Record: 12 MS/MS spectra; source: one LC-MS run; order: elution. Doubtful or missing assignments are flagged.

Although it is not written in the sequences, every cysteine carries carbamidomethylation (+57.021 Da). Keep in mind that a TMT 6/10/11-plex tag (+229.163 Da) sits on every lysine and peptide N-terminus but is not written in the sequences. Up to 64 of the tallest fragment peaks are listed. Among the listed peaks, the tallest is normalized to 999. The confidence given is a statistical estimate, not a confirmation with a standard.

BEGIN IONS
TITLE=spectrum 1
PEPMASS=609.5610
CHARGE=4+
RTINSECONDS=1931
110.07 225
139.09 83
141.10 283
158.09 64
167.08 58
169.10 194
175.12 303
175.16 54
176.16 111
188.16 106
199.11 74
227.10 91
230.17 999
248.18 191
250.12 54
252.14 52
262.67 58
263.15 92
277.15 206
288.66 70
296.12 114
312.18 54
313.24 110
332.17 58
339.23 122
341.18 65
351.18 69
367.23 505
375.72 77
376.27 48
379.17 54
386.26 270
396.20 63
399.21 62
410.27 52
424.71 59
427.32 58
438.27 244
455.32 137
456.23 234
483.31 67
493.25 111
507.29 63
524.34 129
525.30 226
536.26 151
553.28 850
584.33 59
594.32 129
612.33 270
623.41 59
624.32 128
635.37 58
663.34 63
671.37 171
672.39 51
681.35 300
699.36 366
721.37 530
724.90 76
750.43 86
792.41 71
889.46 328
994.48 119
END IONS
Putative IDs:
1. HASSSPES[Phospho]PKPAPAPGSHR	more likely than not, 80%
2. HASSS[Phospho]PESPKPAPAPGSHR	less likely, 15%
Fragment matches under the best match: imm(H) at 110.07; int PA-CO at 141.10; y1-NH3 at 158.09; int PA at 169.10; y1 at 175.12; int PE-CO at 199.11; int PE at 227.10; intact tag at 230.17; b3^2 at 263.15; y5^2 at 277.15; y2 at 312.18; a1 at 339.23; b5-H2O^2 at 341.18; b1 at 367.23; int PGSH at 379.17; y3 at 399.21; a2 at 410.27; int PK-CO at 427.32; b2 at 438.27; int PK at 455.32; y4 at 456.23; b3-H2O at 507.29; b3 at 525.30; y5-NH3 at 536.26; y5 at 553.28; a4 at 584.33; b4-H2O at 594.32; b4 at 612.33; int PKPA at 623.41; y6 at 624.32; a5 at 671.37; y11^2 at 672.39; b5-H2O at 681.35; b5 at 699.36; y7 at 721.37; b10-H3PO4^2 at 724.90; y8 at 792.41; y9 at 889.46; b8-H3PO4 at 994.48

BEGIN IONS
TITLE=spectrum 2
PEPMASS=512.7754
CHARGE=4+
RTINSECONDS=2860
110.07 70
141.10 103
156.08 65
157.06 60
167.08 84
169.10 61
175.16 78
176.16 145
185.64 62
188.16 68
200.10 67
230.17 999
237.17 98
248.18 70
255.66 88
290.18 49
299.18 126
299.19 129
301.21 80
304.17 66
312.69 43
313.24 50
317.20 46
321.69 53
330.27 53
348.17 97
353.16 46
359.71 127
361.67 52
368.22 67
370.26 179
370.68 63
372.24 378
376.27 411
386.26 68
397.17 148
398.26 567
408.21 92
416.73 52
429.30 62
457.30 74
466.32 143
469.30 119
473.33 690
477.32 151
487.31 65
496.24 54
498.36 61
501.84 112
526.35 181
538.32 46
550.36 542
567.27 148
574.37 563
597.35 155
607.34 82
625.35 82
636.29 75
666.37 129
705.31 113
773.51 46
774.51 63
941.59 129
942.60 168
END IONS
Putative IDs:
1. S[Phospho]VAS[Phospho]SQPAKPTK	more likely than not, 75%
2. S[Phospho]VASS[Phospho]QPAKPTK	less likely, 20%
Fragment matches under the best match: intact tag at 230.17; y1 at 376.27; b1 at 397.17; b2-H3PO4 at 398.26; y4^2 at 466.32; b3-H3PO4 at 469.30; y2 at 477.32; b2 at 496.24; y5^2 at 501.84; int PAK at 526.35; y6^2 at 550.36; b3 at 567.27; y3 at 574.37; b4-H3PO4 at 636.29

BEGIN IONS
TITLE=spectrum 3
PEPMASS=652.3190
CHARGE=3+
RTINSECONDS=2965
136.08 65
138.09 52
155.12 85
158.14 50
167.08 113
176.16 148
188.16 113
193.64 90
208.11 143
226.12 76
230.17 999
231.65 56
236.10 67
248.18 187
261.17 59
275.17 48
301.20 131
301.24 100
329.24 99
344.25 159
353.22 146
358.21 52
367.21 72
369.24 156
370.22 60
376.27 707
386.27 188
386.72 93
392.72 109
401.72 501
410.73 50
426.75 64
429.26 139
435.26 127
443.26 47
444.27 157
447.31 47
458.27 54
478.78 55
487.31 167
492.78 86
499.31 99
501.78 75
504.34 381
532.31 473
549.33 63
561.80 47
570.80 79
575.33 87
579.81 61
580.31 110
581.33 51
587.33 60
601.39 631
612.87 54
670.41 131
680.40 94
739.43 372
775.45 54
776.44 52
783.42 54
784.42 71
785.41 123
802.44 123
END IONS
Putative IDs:
1. RYPSS[Phospho]ISSS[Phospho]PQK	about even, 50%
2. RYPS[Phospho]SISSS[Phospho]PQK	less likely, 20%
3. RYPSS[Phospho]IS[Phospho]SSPQK	less likely, 10%
4. RYPSS[Phospho]ISS[Phospho]SPQK	less likely, 5%
Fragment matches under the best match: imm(Y) at 136.08; b1^2 at 193.64; int PQ at 226.12; intact tag at 230.17; b2^2 at 275.17; y3^2 at 301.20; b4-H2O^2 at 358.21; b4^2 at 367.21; y1 at 376.27; b1 at 386.27; b5-H3PO4^2 at 401.72; b6-H3PO4^2 at 458.27; y2-NH3 at 487.31; b7-H3PO4^2 at 501.78; y2 at 504.34; b2-NH3 at 532.31; b2 at 549.33; y3 at 601.39; y4-H3PO4 at 670.41; b5-H3PO4 at 802.44

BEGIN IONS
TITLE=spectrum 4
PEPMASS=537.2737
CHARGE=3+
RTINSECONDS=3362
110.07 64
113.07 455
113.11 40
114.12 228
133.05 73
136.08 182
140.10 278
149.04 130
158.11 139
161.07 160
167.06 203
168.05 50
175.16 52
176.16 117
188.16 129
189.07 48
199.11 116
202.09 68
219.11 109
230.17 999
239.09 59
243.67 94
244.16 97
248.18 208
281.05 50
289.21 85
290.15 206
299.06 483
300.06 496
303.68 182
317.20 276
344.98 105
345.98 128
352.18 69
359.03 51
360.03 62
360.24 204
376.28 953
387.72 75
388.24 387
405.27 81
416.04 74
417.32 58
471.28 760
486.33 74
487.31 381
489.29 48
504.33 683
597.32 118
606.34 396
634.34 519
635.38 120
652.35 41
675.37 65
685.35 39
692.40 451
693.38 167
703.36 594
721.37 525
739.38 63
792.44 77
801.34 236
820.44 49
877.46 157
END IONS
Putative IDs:
1. SATYS[Phospho]VGMQK	more likely than not, 75%
2. SAT[Phospho]YSVGMQK	less likely, 20%
Fragment matches under the best match: imm(Y) at 136.08; int GM-CO at 161.07; int GM at 189.07; intact tag at 230.17; y2-NH3^2 at 244.16; a1 at 289.21; b1 at 317.20; a2 at 360.24; y1 at 376.28; y5-NH3^2 at 387.72; b2 at 388.24; b3-H2O at 471.28; y2-H2O at 486.33; y2-NH3 at 487.31; b3 at 489.29; y2 at 504.33; b4-H2O at 634.34; b4 at 652.35; y4-NH3 at 675.37; y4 at 692.40; b5-H3PO4 at 721.37; b5-H2O at 801.34; b6-H3PO4 at 820.44; b7-H3PO4 at 877.46

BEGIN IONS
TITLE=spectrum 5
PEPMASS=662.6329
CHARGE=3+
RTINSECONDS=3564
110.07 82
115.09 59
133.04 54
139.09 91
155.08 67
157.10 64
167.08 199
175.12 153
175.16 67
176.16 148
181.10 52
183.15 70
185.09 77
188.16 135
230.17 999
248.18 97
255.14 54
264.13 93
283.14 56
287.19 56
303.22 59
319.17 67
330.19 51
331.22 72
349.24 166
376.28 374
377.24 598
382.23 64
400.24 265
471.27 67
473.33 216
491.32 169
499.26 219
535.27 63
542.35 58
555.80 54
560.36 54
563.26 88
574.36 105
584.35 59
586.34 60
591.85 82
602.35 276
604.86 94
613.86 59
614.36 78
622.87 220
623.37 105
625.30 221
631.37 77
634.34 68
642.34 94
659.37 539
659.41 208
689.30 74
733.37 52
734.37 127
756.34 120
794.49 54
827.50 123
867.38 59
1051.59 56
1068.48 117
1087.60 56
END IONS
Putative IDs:
1. FPQGPPSQMGS[Phospho]PM[Oxidation]GSR	highly likely, 85%
Calculated mass: 1984.8739 Da; Matched intensity: 42%
Fragment matches: y1 at 175.12; intact tag at 230.17; int PQG at 283.14; y3 at 319.17; a1 at 349.24; b1 at 377.24; y5-CH4SO at 499.26; y5 at 563.26; a3 at 574.36; b3 at 602.35; a4 at 631.37; b4-NH3 at 642.34; b4 at 659.37; y7-H3PO4 at 689.30; y15-H3PO4^2 at 756.34

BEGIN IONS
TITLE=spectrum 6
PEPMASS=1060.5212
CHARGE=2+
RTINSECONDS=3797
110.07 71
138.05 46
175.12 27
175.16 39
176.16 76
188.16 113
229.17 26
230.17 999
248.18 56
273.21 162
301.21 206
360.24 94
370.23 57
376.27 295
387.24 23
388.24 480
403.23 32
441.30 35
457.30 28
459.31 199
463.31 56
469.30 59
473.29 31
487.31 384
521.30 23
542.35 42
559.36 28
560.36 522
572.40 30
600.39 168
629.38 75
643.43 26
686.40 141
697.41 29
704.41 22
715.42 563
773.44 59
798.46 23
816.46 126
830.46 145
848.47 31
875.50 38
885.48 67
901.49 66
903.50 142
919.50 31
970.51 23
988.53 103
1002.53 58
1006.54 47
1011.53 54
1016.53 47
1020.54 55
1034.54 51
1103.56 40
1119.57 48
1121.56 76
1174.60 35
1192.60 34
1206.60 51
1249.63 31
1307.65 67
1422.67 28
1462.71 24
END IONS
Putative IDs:
1. ASVLDTSMSAGSGS[Phospho]PSK	highly likely, 90%
2. ASVLDTSMSAGS[Phospho]GSPSK	less likely, 10%
Calculated mass: 2119.0274 Da; Matched intensity: 87%
Fragment matches under the best match: intact tag at 230.17; a1 at 273.21; b1 at 301.21; a2 at 360.24; b2-H2O at 370.23; y1 at 376.27; b2 at 388.24; a3 at 459.31; y2 at 463.31; b3-H2O at 469.30; b3 at 487.31; y3-H2O at 542.35; y3 at 560.36; a4 at 572.40; b4 at 600.39; y4-H3PO4 at 629.38; y5-H3PO4 at 686.40; b5-H2O at 697.41; b5 at 715.42; y6-H3PO4 at 773.44; b6-H2O at 798.46; b6 at 816.46; y7-H3PO4 at 830.46; a7 at 875.50; b7-H2O at 885.48; y8-H3PO4 at 901.49; b7 at 903.50; y9-H3PO4 at 988.53; a8 at 1006.54; precursor-H3PO4^2 at 1011.53; b8-H2O at 1016.53; b8 at 1034.54; b9-H2O at 1103.56; y10-H3PO4 at 1119.57; b9 at 1121.56; b10-H2O at 1174.60; b10 at 1192.60; y11-H3PO4 at 1206.60; b11 at 1249.63; y12-H3PO4 at 1307.65; y13-H3PO4 at 1422.67; b14-H3PO4 at 1462.71

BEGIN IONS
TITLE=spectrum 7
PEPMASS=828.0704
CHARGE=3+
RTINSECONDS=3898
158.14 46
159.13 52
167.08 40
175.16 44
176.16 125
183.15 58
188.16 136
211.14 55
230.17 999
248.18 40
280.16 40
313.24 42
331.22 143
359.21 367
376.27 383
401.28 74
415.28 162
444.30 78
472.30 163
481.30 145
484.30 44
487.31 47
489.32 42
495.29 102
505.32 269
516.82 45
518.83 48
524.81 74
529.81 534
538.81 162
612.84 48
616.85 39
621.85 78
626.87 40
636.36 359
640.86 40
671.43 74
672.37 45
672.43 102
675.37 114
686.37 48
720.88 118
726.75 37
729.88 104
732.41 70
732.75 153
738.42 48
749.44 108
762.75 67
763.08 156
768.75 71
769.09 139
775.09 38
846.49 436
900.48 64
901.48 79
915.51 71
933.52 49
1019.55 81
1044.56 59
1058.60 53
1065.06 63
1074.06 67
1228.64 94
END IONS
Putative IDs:
1. EIKCS[Phospho]PSES[Phospho]PLMEK	highly likely, 95%
Calculated mass: 2481.1906 Da; Matched intensity: 61%
Fragment matches: int PL-CO at 183.15; int PL at 211.14; intact tag at 230.17; a1 at 331.22; b1 at 359.21; y1 at 376.27; b3^2 at 415.28; a2 at 444.30; b2 at 472.30; y2-H2O at 487.31; b4^2 at 495.29; y2 at 505.32; b5-H3PO4^2 at 529.81; b7-H3PO4^2 at 621.85; y3 at 636.36; b8-H3PO4^2 at 686.37; y4-NH3 at 732.41; y4 at 749.44; y5 at 846.49; y6-H3PO4 at 915.51; y7-H3PO4 at 1044.56; b5-H3PO4 at 1058.60; y9-H3PO4 at 1228.64

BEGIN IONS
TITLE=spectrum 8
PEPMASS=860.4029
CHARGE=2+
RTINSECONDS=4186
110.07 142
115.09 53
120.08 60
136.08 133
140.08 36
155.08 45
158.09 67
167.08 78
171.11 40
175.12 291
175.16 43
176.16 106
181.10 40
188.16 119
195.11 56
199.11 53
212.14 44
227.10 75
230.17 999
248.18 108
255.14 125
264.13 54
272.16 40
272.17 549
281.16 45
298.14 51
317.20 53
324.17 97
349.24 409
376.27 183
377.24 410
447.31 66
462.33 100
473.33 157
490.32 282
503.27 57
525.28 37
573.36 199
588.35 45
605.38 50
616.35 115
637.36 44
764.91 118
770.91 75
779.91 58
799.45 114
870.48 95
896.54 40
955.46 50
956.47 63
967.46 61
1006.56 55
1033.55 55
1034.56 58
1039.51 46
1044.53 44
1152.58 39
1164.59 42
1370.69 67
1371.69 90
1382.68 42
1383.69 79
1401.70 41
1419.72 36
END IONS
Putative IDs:
1. FLM[Oxidation]PEAYPSS[Phospho]PR	highly likely, 90%
2. FLM[Oxidation]PEAYPS[Phospho]SPR	less likely, 5%
Calculated mass: 1718.7942 Da; Matched intensity: 57%
Fragment matches under the best match: imm(F) at 120.08; imm(Y) at 136.08; y1-NH3 at 158.09; y1 at 175.12; intact tag at 230.17; y2-NH3 at 255.14; y2 at 272.17; int PEA at 298.14; a1 at 349.24; b1 at 377.24; a2 at 462.33; b2 at 490.32; y5-H3PO4 at 525.28; b3-CH4SO at 573.36; b3 at 637.36; b5-CH4SO at 799.45; b6-CH4SO at 870.48; b7-CH4SO at 1033.55; b7-CH4SO M+1 at 1034.56

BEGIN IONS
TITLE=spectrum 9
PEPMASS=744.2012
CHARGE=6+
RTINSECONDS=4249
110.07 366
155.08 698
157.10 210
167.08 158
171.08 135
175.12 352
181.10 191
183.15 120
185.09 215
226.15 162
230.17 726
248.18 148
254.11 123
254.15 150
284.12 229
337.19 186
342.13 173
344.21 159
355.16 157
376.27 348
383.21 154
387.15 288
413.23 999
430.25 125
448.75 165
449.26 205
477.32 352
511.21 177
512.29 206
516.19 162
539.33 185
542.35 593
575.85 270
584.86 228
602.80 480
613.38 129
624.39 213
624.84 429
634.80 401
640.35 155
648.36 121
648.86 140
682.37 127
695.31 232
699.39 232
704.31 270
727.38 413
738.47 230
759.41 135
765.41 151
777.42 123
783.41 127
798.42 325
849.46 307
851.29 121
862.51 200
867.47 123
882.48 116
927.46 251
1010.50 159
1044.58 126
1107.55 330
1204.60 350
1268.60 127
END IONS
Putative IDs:
1. NS[Phospho]PVTKT[Phospho]PPRDLPTIPGVTSPSSDEPPM[Oxidation]EASQSHLR	less likely, 35%
2. NS[Phospho]PVTKTPPRDLPTIPGVTS[Phospho]PSSDEPPM[Oxidation]EASQSHLR	less likely, 15%
3. NS[Phospho]PVTKTPPRDLPTIPGVTSPSS[Phospho]DEPPM[Oxidation]EASQSHLR	less likely, 10%
4. NS[Phospho]PVTKTPPRDLPTIPGVTSPS[Phospho]SDEPPM[Oxidation]EASQSHLR	less likely, 5%
Fragment matches under the best match: imm(H) at 110.07; y1 at 175.12; intact tag at 230.17; int PGV at 254.15; int DEP at 342.13; b1 at 344.21; int PSSD at 387.15; b2-H3PO4 at 413.23; b2 at 511.21; y4 at 512.29; int PSSDE at 516.19; y11-CH4SO^2 at 602.80; b7-H3PO4^2 at 624.84; y11^2 at 634.80; y5 at 640.35; y6 at 727.38; y7 at 798.42; y8 at 927.46; y9-CH4SO at 1010.50; y10-CH4SO at 1107.55; y11-CH4SO at 1204.60; y11 at 1268.60

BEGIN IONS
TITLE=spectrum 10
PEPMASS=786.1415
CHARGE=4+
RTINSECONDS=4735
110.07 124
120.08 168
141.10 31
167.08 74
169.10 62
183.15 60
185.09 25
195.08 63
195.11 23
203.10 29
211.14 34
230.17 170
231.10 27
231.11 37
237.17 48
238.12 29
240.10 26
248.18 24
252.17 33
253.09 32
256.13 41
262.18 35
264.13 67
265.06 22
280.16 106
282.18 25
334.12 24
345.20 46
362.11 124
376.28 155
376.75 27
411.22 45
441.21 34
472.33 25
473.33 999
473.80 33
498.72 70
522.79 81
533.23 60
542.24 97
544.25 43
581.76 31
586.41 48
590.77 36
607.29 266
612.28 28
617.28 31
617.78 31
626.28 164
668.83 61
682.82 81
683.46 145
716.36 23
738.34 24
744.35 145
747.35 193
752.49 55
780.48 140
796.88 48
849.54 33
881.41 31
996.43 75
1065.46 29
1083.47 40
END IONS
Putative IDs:
1. DFDHHDSPALEVFTEQPPS[Phospho]PLPK	almost certain, 99%
Calculated mass: 3140.5262 Da; Matched intensity: 86%; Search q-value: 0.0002
Fragment matches: imm(H) at 110.07; imm(F) at 120.08; int PA-CO at 141.10; int SP-H2O at 167.08; int PA at 169.10; int PL-CO at 183.15; int SP at 185.09; int PP at 195.11; int TE-CO at 203.10; int PL at 211.14; intact tag at 230.17; int TE at 231.10; y2^2 at 237.17; int SPA-H2O at 238.12; int DH at 253.09; int SPA at 256.13; int PS[Phospho] at 265.06; int PAL at 282.18; b1 at 345.20; int PPS[Phospho] at 362.11; y1 at 376.28; y5-H3PO4^2 at 376.75; int PALE at 411.22; b5^2 at 441.21; y2 at 473.33; y7-H3PO4^2 at 473.80; b6^2 at 498.72; y7^2 at 522.79; b7-H2O^2 at 533.23; b7^2 at 542.24; b8-H2O^2 at 581.76; y3 at 586.41; b8^2 at 590.77; b3 at 607.29; b9-H2O^2 at 617.28; b9-H2O^2 M+1 at 617.78; b9^2 at 626.28; b10^2 at 682.82; y4 at 683.46; a4 at 716.36; b11-H2O^2 at 738.34; b4 at 744.35; b11^2 at 747.35; y5-H3PO4 at 752.49; b12^2 at 796.88; y6-H3PO4 at 849.54; b5 at 881.41; b6 at 996.43; b7-H2O at 1065.46; b7 at 1083.47

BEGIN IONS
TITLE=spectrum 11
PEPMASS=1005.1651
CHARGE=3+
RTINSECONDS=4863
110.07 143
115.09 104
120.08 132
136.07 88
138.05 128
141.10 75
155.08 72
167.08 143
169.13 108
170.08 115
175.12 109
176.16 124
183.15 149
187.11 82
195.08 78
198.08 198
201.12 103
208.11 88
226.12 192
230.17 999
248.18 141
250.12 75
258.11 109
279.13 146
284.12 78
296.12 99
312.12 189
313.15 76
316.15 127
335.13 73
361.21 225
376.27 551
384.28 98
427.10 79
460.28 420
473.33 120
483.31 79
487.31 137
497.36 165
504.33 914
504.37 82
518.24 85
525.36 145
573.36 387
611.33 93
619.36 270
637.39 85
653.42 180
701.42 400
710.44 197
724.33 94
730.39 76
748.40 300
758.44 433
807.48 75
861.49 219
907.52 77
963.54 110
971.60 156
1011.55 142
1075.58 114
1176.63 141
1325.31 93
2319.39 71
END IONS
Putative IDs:
1. MVIQGPSS[Phospho]PQGEAM[Oxidation]VTDVLEDQK	more likely than not, 75%
2. MVIQGPS[Phospho]SPQGEAM[Oxidation]VTDVLEDQK	less likely, 20%
Fragment matches under the best match: int GP at 155.08; int VT at 201.12; int PQ at 226.12; intact tag at 230.17; int GEA at 258.11; int VTD at 316.15; b1 at 361.21; y1 at 376.27; b2 at 460.28; y2-NH3 at 487.31; y2 at 504.33; b3 at 573.36; y3 at 619.36; b4 at 701.42; y4-H2O at 730.39; y4 at 748.40; b5 at 758.44; y5 at 861.49; b8-H3PO4 at 1011.55; y7 at 1075.58; y8 at 1176.63

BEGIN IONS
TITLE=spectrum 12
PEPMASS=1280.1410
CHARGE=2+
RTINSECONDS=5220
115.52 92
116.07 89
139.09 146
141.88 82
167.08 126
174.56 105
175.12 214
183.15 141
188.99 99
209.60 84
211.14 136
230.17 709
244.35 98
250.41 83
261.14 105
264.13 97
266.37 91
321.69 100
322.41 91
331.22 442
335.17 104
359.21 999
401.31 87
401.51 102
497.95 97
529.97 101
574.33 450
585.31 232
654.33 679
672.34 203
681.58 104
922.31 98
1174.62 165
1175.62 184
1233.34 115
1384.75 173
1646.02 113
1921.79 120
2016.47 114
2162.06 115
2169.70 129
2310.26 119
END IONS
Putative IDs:
1. EPESPPAS[Phospho]APIPLFGADTIGQR	more likely than not, 80%
2. EPES[Phospho]PPASAPIPLFGADTIGQR	less likely, 10%
Fragment matches under the best match: y1 at 175.12; int PI-CO at 183.15; int PI at 211.14; intact tag at 230.17; a1 at 331.22; b1 at 359.21; y5 at 574.33; b3 at 585.31; b4-H2O at 654.33; b4 at 672.34; y11 at 1174.62; y11 M+1 at 1175.62; y13 at 1384.75

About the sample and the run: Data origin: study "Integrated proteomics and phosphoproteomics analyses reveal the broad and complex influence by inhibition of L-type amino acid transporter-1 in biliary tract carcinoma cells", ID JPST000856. The sample was taken from Homo sapiens. Cells treated with JPH203 for 1 day; proteins digested, TMT-labelled, phosphopeptides enriched by immobilized metal affinity chromatography (IMAC) or whole proteome analysed; fractionated; LC-MS/MS on Q Exactive with MS2-based TMT quantitation. Recorded for this sample: strain: KKU-100; material: biliary tract cancer cells; extract: IMAC phosphopeptide enrichment. The digest was prepared with trypsin. Instrument used: Q Exactive.